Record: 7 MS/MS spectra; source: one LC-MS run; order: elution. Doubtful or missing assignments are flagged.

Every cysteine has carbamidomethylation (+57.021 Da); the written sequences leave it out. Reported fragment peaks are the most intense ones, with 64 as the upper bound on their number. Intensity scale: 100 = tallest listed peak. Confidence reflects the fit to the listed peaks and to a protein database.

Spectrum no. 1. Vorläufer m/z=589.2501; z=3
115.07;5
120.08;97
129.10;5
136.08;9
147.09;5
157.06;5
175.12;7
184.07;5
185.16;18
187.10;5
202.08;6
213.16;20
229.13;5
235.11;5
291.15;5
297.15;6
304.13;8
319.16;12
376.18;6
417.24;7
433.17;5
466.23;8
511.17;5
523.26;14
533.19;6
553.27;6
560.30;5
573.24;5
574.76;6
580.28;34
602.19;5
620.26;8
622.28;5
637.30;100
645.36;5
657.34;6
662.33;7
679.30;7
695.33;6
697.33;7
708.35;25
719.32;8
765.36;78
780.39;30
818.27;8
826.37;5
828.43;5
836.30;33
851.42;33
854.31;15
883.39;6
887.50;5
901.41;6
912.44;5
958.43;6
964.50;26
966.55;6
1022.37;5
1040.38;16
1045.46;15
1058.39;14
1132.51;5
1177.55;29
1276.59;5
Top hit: FSSCGGGGGSFGAGGGFGSR
ID confidence: fairly high
Other possibilities: nothing close
Modifications: only the fixed ones
Elemental formula: C73H104N24O26S
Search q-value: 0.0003
Fragment annotation:
mz,ion
175.12,y1
466.23,y4
523.26,y5
580.28,y6
637.30,y7
319.16,y7^2
708.35,y8
765.36,y9
912.44,y10
235.11,b2
854.31,b10
1058.39,b12
304.13,b3-H2O
836.30,b10-H2O
1040.38,b12-H2O
120.08,imm(F)

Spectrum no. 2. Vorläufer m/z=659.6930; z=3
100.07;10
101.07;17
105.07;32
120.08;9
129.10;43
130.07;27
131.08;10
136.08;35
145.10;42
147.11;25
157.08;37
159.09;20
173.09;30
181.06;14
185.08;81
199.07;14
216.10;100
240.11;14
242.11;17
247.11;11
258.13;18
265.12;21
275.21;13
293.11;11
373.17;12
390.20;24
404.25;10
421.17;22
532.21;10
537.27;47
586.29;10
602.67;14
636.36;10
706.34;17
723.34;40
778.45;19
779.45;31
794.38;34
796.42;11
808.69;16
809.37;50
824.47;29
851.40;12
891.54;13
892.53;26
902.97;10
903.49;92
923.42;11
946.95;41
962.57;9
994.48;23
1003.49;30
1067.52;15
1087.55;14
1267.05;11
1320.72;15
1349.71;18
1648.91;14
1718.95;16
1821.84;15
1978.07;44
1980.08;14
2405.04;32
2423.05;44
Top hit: ATSAGLKEQEAINFLEKK
ID confidence: fairly high
Other possibilities: nothing close
Modifications: none
Elemental formula: C87H145N23O29
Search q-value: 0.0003
Fragment annotation:
mz,ion
147.11,y1
275.21,y2
404.25,y3
778.45,y6
891.54,y7
962.57,y8
173.09,b2
129.10,y1-H2O
242.11,b3-H2O
145.10,a2
101.07,imm(Q)
120.08,imm(F)

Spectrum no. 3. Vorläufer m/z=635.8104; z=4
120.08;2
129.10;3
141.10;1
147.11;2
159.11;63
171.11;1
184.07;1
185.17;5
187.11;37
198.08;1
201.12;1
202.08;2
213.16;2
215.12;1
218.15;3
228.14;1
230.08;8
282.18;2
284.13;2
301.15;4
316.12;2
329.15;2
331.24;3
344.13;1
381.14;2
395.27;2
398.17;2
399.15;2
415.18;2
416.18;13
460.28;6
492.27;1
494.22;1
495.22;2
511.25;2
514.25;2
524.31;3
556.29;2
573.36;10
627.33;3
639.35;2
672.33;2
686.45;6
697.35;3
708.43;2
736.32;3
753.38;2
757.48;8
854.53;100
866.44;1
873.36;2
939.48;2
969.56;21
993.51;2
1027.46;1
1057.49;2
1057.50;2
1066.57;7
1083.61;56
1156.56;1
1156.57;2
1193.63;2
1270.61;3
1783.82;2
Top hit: LVVDEAINDDNSVVALHPDTM(ox)EK
ID confidence: fairly high
Other possibilities: nothing close
Modifications: oxidation on M21
Elemental formula: C107H174N28O41S
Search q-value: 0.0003
Fragment annotation:
mz,ion
147.11,y1
736.32,y6
873.36,y7
1057.50,y9
1156.57,y10
1057.49,y19^2
213.16,b2
556.29,b5
627.33,b6
129.10,y1-H2O
993.51,y9-CH4SO
185.17,a2
1270.61,prec^2

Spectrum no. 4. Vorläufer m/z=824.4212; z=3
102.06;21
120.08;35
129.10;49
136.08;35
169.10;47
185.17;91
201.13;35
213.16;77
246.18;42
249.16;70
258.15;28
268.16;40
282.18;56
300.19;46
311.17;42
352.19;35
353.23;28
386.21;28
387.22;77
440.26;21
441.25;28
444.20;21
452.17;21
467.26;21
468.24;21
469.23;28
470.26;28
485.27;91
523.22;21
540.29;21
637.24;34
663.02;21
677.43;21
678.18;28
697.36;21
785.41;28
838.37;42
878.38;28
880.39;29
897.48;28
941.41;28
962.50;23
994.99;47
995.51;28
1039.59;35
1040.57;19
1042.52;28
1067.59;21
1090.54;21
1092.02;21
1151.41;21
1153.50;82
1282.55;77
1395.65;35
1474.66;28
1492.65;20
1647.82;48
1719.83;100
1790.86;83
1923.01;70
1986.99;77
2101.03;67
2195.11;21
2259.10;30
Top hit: VLSANPVAPLNIECLM(ox)DEKDVK
ID confidence: fairly high
Other possibilities: nothing close
Modifications: oxidation on M16
Elemental formula: C106H179N27O36S2
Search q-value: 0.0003
Fragment annotation:
mz,ion
246.18,y2
1153.50,y9
1282.55,y10
1395.65,y11
1719.83,y14
1790.86,y15
1986.99,y17
2101.03,y18
2259.10,y20
213.16,b2
300.19,b3
485.27,b5
129.10,y1-H2O
1492.65,y12-NH3
282.18,b3-H2O
467.26,b5-H2O
468.24,b5-NH3
185.17,a2
258.15,internal EK
311.17,internal NPV
470.26,internal LNIE
102.06,imm(E)

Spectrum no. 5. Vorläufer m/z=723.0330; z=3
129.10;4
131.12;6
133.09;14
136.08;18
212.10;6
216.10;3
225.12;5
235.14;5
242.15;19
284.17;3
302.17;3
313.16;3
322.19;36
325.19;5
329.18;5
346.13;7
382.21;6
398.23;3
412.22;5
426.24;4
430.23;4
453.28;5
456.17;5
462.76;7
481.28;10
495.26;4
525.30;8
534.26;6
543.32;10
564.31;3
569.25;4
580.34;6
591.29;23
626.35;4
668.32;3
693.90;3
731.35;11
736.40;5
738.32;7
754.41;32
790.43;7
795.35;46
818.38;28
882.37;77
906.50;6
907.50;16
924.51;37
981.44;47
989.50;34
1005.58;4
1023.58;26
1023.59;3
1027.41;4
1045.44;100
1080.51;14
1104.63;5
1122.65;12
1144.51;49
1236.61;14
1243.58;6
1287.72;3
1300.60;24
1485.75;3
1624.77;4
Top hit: IQSLTPNIGVVYSGM(ox)GPDFR
ID confidence: fairly high
Other possibilities: IQSTLPNIGVVYSGM(ox)GPDFR, very low
Modifications: oxidation on M15
Elemental formula: C96H151N25O30S
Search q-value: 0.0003
Fragment annotation, taking the likeliest candidate:
mz,ion
322.19,y2
534.26,y4
591.29,y5
738.32,y6
795.35,y7
882.37,y8
1045.44,y9
1144.51,y10
1243.58,y11
1300.60,y12
1624.77,y15
242.15,b2
329.18,b3
543.32,b5
754.41,b7
924.51,b9
1023.58,b10
1122.65,b11
818.38,y8-CH4SO
981.44,y9-CH4SO
1027.41,y9-H2O
1080.51,y10-CH4SO
1236.61,y12-CH4SO
225.12,b2-NH3
525.30,b5-H2O
736.40,b7-H2O
906.50,b9-H2O
907.50,b9-NH3
1005.58,b10-H2O
1104.63,b11-H2O
212.10,internal PN
216.10,internal QS
302.17,internal SLT
325.19,internal PNI
382.21,internal PNIG
426.24,internal LTPN
430.23,internal QSLT
481.28,internal PNIGV
580.34,internal PNIGVV
136.08,imm(Y)

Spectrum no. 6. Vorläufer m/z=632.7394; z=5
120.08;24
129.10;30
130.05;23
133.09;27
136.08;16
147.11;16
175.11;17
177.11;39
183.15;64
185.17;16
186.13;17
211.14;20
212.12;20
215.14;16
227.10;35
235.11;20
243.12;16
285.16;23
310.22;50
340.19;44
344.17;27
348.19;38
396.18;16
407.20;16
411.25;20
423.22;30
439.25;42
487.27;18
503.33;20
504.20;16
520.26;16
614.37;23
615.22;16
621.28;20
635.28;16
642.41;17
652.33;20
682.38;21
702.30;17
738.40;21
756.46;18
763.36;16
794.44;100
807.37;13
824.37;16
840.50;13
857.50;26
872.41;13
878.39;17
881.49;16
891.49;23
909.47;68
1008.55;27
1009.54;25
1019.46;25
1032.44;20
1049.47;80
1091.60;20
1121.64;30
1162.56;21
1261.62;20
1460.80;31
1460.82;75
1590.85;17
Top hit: YAIICQENGLVPIVEPEILVDGPHDIKK
ID confidence: fairly high
Other possibilities: nothing close
Modifications: only the fixed ones
Elemental formula: C143H231N35O43S
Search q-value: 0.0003
Fragment annotation:
mz,ion
147.11,y1
503.33,y4
794.44,y7
909.47,y8
1008.55,y9
1121.64,y10
682.38,y12^2
1460.82,y13
235.11,b2
348.19,b3
1049.47,b9
1162.56,b10
1261.62,b11
129.10,y1-H2O
1032.44,b9-NH3
285.16,internal NGL
340.19,internal PEI
439.25,internal PIVE
136.08,imm(Y)

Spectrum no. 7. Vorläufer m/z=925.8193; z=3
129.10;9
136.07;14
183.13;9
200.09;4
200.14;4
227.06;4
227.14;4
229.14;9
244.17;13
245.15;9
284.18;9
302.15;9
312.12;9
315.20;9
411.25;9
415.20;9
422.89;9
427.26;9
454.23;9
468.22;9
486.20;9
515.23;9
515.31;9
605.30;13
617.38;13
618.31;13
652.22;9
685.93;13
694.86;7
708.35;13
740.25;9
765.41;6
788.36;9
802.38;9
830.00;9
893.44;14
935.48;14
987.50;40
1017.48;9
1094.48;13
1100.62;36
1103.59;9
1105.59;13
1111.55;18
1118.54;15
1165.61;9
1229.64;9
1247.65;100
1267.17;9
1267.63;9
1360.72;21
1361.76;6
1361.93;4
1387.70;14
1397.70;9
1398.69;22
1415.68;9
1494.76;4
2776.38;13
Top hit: KAFEEAEKNAPSIIFIDELDSIAPK
ID confidence: low
Other possibilities: KAFEEAEKNAPSIIFIDEIDSIAPK, low
Fragment annotation, taking the likeliest candidate:
mz,ion
244.17,y2
515.31,y5
987.50,y9
1247.65,y11
1360.72,y12
200.14,b2
605.30,b5
1118.54,b10
708.35,b13^2
129.10,y1-H2O
227.14,y2-NH3
411.25,y4-NH3
1229.64,y11-H2O
788.36,b7-NH3
1397.70,b13-H2O
1398.69,b13-NH3

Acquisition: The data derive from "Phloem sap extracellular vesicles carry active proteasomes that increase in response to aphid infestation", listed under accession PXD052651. Organism: Cucumis melo var. momordica. The study characterises the proteome of extracellular vesicles isolated from melon phloem sap and asks how it changes in response to aphid infestation. Vesicle samples from aphid-infested and non-infested plants were analysed; each run holds two pooled samples, with two runs per condition. Phloem sap EVs purified, processed by automated SP3 on carboxylate magnetic beads, trypsin digested; nanoLC C18 60 min gradient on TripleTOF 6600plus, data-dependent acquisition. Digestion of the proteins employed trypsin. Which instrument? TripleTOF 5600.